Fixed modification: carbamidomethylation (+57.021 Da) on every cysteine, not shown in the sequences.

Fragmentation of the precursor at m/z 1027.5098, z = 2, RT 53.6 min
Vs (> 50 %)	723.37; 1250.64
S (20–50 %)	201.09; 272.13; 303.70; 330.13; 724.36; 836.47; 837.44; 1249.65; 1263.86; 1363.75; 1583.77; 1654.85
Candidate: EAEAAGYLGENILGSGFDLK (high, 90%)
Molecular formula: C91H140N22O32
Theoretical neutral mass: 2053.0004 Da
Explained intensity: 42%
Bonds covered: 4 of 19
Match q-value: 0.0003
Protein: NADH-quinone oxidoreductase subunit F (RAM_02690, A0A9R0U601)
Stretches of unproven order: E1-A2, A4-L8, G9-L13, G14-K20
Assigned peaks: 201.09 b2; 272.13 int AEA; 330.13 b3; 723.37 y7; 1249.65 y12

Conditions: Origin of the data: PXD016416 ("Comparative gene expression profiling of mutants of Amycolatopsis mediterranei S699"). The biological source of the sample is Amycolatopsis mediterranei S699. Sample conditions: material: cells. The proteins underwent trypsin digestion. The instrument was Q Exactive.